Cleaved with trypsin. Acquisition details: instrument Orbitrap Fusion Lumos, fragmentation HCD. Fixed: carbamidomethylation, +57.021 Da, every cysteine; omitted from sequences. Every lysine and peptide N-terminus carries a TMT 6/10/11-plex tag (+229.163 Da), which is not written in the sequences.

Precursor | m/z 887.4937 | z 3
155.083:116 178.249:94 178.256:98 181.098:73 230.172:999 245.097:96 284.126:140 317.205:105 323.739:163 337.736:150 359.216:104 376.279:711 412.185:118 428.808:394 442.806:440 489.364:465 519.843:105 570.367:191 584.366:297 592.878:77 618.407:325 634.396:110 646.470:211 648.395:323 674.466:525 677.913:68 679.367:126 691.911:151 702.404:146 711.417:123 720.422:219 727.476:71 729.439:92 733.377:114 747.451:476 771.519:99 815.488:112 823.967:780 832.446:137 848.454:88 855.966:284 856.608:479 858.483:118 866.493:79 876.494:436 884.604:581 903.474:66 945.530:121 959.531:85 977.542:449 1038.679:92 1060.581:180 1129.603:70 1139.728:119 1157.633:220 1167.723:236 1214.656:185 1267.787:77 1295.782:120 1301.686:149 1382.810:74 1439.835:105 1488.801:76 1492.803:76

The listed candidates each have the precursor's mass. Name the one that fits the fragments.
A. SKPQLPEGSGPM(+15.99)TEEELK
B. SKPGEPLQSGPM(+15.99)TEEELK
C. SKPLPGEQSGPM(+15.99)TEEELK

Final answer: C, SKPLPGEQSGPM(+15.99)TEEELK.

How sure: firm
Ions assigned: y1 (376.279) | y2 (489.364) | y3 (618.407) | y4 (747.451) | y5 (876.494) | y6 (977.542) | b1 (317.205) | b2 (674.466) | b2(2+) (337.736) | b3 (771.519) | b4 (884.604) | b4(2+) (442.806) | b6 (1038.679) | b6(2+) (519.843) | b7 (1167.723) | b7(2+) (584.366) | b8 (1295.782) | b8(2+) (648.395) | b9 (1382.810) | b9(2+) (691.911) | b10 (1439.835) | b10(2+) (720.422) | y4-H2O (729.439) | y5-H2O (858.483) | y6-H2O (959.531) | y7-CH4SO (1060.581) | y8-CH4SO (1157.633) | y9-CH4SO (1214.656) | y10-CH4SO (1301.686) | b10-H2O(2+) (711.417) | a2 (646.470) | a4 (856.608) | a7 (1139.728) | a8 (1267.787) | internal-PG (155.083) | internal-PM(+15.99) (245.097) | internal-PGE (284.126) | internal-PGEQ (412.185) | whole tag (230.172)